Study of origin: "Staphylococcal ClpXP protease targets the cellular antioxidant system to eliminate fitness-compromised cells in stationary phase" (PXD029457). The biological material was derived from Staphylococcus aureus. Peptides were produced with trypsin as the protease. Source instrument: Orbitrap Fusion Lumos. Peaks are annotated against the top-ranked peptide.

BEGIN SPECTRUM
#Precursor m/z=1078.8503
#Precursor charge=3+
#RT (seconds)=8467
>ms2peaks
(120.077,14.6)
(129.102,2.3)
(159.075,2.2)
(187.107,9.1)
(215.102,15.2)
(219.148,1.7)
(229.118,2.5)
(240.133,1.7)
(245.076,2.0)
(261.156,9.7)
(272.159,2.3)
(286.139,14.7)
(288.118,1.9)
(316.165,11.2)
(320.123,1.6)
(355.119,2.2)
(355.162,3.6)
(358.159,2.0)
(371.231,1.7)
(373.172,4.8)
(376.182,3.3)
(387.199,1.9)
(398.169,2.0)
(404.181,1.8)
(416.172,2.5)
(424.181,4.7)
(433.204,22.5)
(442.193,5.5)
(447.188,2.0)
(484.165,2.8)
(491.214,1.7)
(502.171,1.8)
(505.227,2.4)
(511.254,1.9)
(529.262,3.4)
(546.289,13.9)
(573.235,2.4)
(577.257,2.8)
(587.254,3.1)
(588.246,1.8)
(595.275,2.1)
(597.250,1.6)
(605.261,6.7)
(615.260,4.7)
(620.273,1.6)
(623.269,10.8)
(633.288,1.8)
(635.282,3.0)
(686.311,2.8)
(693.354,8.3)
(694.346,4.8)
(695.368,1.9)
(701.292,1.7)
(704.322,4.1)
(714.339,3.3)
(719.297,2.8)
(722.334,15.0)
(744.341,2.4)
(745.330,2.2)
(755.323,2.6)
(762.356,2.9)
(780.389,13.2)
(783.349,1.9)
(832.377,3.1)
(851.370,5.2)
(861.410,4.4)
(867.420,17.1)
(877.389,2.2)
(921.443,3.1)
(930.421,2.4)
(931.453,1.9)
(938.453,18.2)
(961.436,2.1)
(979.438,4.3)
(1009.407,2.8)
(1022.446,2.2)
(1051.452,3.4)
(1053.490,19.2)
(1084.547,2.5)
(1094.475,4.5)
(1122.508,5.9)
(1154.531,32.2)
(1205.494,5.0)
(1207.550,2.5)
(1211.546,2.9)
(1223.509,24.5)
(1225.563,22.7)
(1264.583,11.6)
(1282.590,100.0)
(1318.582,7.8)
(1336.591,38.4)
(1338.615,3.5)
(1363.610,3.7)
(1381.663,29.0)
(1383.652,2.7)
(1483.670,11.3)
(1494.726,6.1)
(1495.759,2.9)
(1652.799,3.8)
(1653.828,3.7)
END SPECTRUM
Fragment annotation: 261.156 (y(2)), 376.182 (y(3)), 433.204 (y(4)), 546.289 (y(5)), 693.354 (y(6)), 780.389 (y(7)), 867.420 (y(8)), 938.453 (y(9)), 1053.490 (y(10)), 1154.531 (y(11)), 1225.563 (y(12)), 1282.590 (y(13)), 1381.663 (y(14)), 1494.726 (y(15)), 1652.799 (y(17)), 215.102 (b(2)), 286.139 (b(3)), 373.172 (b(4)), 623.269 (b(6)), 722.334 (b(7)), 851.370 (b(8)), 979.438 (b(9)), 1094.475 (b(10)), 1223.509 (b(11)), 1336.591 (b(12)), 1483.670 (b(13)), 129.102 (y(1)-H2O), 416.172 (y(4)-NH3), 529.262 (y(5)-NH3), 921.443 (y(9)-NH3), 1207.550 (y(12)-H2O), 1264.583 (y(13)-H2O), 633.288 (y(13)-NH3^2+), 355.162 (b(4)-H2O), 442.193 (b(5)-H2O), 605.261 (b(6)-H2O), 704.322 (b(7)-H2O), 961.436 (b(9)-H2O), 1205.494 (b(11)-H2O), 1318.582 (b(12)-H2O), 187.107 (a(2)), 595.275 (a(6)), 159.075 (internal AS), 229.118 (internal VE), 245.076 (internal DE), 272.159 (internal SAL), 288.118 (internal ATD), 358.159 (internal DEI), 371.231 (internal VSAL), 505.227 (internal DEIF)
Hits:
  DVASSYVEQDEIFVSALVGATDASSFLGDNK: almost certain, 99%
Mods: none
Formula: C141H216N34O53
Error: +1.2 ppm
Intensity explained: 78%
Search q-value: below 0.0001